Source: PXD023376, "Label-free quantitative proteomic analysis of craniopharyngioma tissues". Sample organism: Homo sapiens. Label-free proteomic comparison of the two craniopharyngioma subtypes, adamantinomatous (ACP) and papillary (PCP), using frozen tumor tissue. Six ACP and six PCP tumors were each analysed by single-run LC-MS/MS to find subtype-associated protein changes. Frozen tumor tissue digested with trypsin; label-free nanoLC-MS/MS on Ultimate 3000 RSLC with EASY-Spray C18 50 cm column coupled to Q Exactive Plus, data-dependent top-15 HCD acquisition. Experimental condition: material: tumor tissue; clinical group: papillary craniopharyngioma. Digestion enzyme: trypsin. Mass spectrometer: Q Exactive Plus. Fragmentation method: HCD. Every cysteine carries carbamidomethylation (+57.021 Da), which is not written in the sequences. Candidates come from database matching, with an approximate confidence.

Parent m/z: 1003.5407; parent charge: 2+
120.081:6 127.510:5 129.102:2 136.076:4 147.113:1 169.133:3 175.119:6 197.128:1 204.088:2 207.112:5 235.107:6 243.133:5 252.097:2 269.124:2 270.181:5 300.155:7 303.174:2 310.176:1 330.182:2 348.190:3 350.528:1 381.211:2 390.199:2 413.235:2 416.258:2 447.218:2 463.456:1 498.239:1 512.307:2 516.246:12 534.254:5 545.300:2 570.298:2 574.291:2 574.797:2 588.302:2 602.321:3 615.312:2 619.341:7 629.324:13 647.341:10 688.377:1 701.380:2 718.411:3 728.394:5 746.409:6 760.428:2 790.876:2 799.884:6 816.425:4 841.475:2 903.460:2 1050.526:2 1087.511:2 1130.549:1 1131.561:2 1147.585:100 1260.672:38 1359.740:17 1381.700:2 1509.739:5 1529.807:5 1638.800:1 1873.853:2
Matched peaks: immonium F at 120.081; y1+ at 175.119; a2+ at 207.112; b2+ at 235.107; LE internal at 243.133; GLV internal at 270.181; LEG internal at 300.155; b3-H2O+ at 330.182; b3+ at 348.190; FLE internal at 390.199; b5-H2O+ at 516.246; b5+ at 534.254; y12++ at 574.291; y12++ 13C at 574.797; a6+ at 619.341; b6-H2O+ at 629.324; b6+ at 647.341; y7+ at 688.377; a7+ at 718.411; b7-H2O+ at 728.394; b7+ at 746.409; y9+ at 816.425; b8-H2O+ at 841.475; y10+ at 903.460; y11+ at 1050.526; y12-NH3+ at 1130.549; y12-NH3+ 13C at 1131.561; y12+ at 1147.585; y13+ at 1260.672; y14+ at 1359.740; b16-H2O+ at 1529.807
Rank 1: SFLEGLVLPFSGAASAQGVR (99%)
Molecular formula: C91H144N24O27 | Error: +1.8 ppm | Share of listed intensity explained: 80% | Bonds covered: 11 of 19 | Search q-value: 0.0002 | Protein match: Collagen alpha-1(VII) chain (COL7A1, Q02388) | Protein's organism: Homo sapiens | Observed mass: 2005.067 Da | Order taken from the database: S1-F2, E4-G5, G12-A13, A14-V19